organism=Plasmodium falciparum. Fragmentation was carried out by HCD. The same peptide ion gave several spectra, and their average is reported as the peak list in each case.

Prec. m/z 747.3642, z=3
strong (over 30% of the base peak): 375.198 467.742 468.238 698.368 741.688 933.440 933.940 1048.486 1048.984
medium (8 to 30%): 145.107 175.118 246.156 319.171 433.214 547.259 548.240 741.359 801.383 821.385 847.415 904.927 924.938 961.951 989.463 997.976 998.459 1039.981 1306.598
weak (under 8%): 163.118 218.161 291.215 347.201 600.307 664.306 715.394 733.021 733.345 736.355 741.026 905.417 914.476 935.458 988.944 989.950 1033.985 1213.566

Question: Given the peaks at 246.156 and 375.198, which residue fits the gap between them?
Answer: That is a gap of 129.042, so it matches glutamate (E) (residue mass 129.043).

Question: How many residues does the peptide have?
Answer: 17 residues.

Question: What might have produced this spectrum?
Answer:
1. [iTRAQ4plex]-TEPQSNINYDK[iTRAQ4plex]DNNSGR - 99%

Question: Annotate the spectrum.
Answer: 933.940 (y15²⁺ 13C), 741.688 (precursor-NH3³⁺), 933.440 (y15²⁺), 375.198 (b2), 468.238 (y7²⁺ 13C), 467.742 (y7²⁺), 319.171 (y3), 741.359 (precursor-H2O³⁺), 847.415 (b12²⁺), 246.156 (b1), 433.214 (y4), 1306.598 (b10), 801.383 (b6), 547.259 (y5), 924.938 (y15-NH3²⁺), 175.118 (y1), 145.107 (cleaved tag), 600.307 (b4), 347.201 (a2), 218.161 (a1)

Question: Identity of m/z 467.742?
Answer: You are looking at y7²⁺ at m/z 467.742, which corresponds to the last 7 residues (KDNNSGR), charge 2+.

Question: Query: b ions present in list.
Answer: b1, b2, b4, b6, b10 and b12.

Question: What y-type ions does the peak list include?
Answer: y1, y3, y4, y5, y7 and y15.